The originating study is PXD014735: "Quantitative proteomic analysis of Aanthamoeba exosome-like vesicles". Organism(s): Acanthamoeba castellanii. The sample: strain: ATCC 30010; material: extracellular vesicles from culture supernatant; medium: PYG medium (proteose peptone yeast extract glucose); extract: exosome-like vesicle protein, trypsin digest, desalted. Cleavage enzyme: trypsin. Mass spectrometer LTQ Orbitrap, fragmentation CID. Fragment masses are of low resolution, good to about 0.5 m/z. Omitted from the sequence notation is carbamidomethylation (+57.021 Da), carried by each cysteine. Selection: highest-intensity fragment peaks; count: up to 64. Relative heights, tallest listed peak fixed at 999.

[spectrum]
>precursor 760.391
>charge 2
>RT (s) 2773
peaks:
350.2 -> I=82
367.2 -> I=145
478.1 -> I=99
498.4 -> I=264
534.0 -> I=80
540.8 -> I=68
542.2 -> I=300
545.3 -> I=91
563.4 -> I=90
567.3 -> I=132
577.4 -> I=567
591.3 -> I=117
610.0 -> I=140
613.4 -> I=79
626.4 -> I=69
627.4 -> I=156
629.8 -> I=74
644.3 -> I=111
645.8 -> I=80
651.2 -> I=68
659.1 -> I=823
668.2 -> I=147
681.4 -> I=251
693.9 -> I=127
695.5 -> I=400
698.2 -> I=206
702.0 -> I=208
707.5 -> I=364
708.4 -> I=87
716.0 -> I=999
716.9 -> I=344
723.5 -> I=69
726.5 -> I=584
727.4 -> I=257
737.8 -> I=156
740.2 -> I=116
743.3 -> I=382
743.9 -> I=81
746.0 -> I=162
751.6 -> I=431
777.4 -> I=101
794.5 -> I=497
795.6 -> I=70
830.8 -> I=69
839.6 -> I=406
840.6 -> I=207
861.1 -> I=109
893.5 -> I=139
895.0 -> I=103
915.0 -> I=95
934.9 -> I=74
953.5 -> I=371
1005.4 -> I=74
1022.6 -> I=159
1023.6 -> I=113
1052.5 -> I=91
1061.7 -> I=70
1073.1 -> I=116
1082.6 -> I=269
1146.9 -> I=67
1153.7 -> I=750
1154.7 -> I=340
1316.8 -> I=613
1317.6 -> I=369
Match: RLEVEVLNEAYNA
Confidence in the match: 99%
Also possible: nothing close
Molecular formula: C66H106N18O23
Theoretical neutral mass: 1518.7678 Da
Protein match: Chorismate mutase subfamily protein (ACA1_187750, L8GTD0)
Taxon: Acanthamoeba castellanii
Specificity: one end was not made by the enzyme
Stretches of unproven order: R1-V4
Peak annotations: 350.2 y(3)-17, 367.2 y(3), 498.4 b(4), 567.3 y(5), 577.4 b(10)^2, 627.4 b(5), 659.1 b(11)^2, 681.4 y(6), 716.0 b(12)^2, 726.5 b(6), 727.4 b(6) iso1, 751.6 prec-18^2, 777.4 y(7)-17, 794.5 y(7), 795.6 y(7) iso1, 839.6 b(7), 840.6 b(7) iso1, 893.5 y(8), 953.5 b(8), 1005.4 y(9)-17, 1022.6 y(9), 1023.6 y(9) iso1, 1082.6 b(9), 1153.7 b(10), 1154.7 b(10) iso1, 1316.8 b(11), 1317.6 b(11) iso1